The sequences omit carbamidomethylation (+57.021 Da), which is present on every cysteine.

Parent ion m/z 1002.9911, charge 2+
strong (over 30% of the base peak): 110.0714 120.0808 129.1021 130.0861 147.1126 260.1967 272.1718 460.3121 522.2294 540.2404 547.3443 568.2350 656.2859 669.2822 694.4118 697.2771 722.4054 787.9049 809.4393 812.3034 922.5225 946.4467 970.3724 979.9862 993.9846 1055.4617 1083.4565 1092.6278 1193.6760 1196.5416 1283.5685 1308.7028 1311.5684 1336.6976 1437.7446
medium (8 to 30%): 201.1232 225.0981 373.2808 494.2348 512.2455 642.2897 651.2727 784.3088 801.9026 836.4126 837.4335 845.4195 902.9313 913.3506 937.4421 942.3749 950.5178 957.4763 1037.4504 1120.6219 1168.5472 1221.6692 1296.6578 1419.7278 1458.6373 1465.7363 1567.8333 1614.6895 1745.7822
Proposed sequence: unassigned
Neutral mass: 2003.968 Da

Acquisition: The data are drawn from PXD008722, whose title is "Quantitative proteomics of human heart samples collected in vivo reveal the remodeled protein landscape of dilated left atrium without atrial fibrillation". Material from Homo sapiens was analysed. Protease used: trypsin. MS2 spectra: HCD, acquired on Q Exactive.